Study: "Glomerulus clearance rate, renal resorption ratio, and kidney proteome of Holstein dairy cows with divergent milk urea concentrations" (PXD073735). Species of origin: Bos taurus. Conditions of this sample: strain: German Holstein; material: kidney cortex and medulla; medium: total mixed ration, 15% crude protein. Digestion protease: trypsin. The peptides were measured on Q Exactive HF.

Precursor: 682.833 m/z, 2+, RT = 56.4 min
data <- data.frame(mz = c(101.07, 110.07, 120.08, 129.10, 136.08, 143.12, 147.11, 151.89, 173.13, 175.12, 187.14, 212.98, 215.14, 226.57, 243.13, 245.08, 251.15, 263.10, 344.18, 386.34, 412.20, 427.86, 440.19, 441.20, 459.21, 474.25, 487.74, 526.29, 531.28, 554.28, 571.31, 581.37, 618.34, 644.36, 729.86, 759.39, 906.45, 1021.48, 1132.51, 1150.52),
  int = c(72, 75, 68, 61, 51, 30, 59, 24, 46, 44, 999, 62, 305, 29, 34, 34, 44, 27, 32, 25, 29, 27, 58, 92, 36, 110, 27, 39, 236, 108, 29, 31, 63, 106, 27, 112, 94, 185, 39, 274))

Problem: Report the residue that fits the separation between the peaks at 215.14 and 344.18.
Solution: Gap of 129.04 observed, consistent with residue mass 129.04 for glutamate (E).

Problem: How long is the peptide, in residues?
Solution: It contains 12 residues.

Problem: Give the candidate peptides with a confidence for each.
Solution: TLEDFDLGPTEK
P(correct): 99%

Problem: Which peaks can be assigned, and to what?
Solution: [(147.11, "y(1) +K"), (474.25, "y(4) +PTE"), (531.28, "y(5) +G"), (644.36, "y(6) +L"), (759.39, "y(7) +D"), (906.45, "y(8) +F"), (1021.48, "y(9) +D"), (1150.52, "y(10) +E"), (215.14, "b(2) +TL"), (344.18, "b(3) +E"), (459.21, "b(4) +D"), (129.10, "y(1)-H2O"), (1132.51, "y(10)-H2O"), (441.20, "b(4)-H2O"), (187.14, "a(2)"), (243.13, "int LE"), (245.08, "int ED"), (263.10, "int DF"), (120.08, "F immonium")]